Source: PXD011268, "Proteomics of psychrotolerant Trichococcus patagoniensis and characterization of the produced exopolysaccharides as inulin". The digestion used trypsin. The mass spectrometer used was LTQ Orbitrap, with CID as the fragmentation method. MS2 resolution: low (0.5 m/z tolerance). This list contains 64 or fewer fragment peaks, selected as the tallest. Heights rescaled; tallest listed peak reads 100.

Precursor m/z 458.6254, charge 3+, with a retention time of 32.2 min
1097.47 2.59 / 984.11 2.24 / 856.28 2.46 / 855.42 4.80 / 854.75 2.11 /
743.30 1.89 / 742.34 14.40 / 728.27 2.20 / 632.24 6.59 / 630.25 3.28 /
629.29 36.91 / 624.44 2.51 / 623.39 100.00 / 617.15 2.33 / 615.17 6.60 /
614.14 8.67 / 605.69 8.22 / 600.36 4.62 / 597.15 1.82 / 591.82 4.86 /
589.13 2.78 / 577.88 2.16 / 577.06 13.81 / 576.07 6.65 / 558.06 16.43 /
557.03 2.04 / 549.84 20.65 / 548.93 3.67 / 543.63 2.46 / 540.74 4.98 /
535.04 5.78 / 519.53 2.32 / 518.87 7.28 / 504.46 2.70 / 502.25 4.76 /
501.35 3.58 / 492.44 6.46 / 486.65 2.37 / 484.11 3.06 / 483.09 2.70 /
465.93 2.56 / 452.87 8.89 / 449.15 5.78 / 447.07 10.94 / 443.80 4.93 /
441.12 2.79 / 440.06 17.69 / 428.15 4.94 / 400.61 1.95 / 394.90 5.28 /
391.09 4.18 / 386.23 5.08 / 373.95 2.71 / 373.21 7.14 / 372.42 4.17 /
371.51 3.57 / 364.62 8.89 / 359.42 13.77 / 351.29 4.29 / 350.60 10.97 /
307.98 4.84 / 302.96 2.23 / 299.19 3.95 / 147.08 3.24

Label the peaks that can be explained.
{"y1": 147.08, "b6-NH3^2 or b6-H2O^2": 364.62, "b3": 391.09, "y8^2": 428.15, "precursor-H2O^3": 452.87, "y10^2": 549.84, "b10^2 or y5": 558.06, "b11-H2O^2 or b11-NH3^2": 605.69, "y11^2": 623.39, "y6": 629.29, "y6 iso1": 630.25, "b5": 632.24, "b6-NH3": 728.27, "y7": 742.34, "y7 iso1": 743.30, "y8": 855.42, "y8 iso1": 856.28, "b10-NH3": 1097.47}

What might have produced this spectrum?
KFDKLIANAILK [near certain, 99%]

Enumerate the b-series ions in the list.
b3 and b5.

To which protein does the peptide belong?
PH (Pleckstrin Homology) domain-containing protein (C8U37_10571, A0A2T5IMY1), residues 111 to 122.

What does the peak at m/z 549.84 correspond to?
m/z: 549.84 | Ion: y10^2 | Description: the last 10 residues (DKLIANAILK), charge 2+

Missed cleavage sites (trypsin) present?
Missed after K1 and K4; count 2.